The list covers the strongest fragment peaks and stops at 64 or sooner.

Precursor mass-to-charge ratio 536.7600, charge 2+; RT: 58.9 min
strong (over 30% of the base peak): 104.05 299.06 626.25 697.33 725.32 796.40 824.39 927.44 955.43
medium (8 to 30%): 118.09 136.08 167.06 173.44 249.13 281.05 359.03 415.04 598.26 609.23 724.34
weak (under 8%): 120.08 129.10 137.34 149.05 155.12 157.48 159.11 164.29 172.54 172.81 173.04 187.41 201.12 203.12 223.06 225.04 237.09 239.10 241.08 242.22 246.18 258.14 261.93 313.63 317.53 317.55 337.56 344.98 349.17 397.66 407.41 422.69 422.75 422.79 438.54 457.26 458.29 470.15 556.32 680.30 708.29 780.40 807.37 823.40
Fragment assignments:
  118.09 y1
  249.13 y2
  241.08 b2
  470.15 b4
  626.25 b5
  313.63 b5++
  725.32 b6
  824.39 b7
  955.43 b8
  609.23 b5-NH3
  708.29 b6-NH3
  807.37 b7-NH3
  598.26 a5
  697.33 a6
  796.40 a7
  927.44 a8
  104.05 M immonium
Best hit: [Gln->pyro-Glu]-QENDRVVMV - firm
Modified residues: cyclisation to pyroglutamate on the N-terminus; Error: +3.3 ppm; Bonds covered: 6 of 8; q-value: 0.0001; Species: Homo sapiens

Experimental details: The sample under study is from Homo sapiens. No protease digestion was performed before the peptides were measured. MS used: Orbitrap Fusion.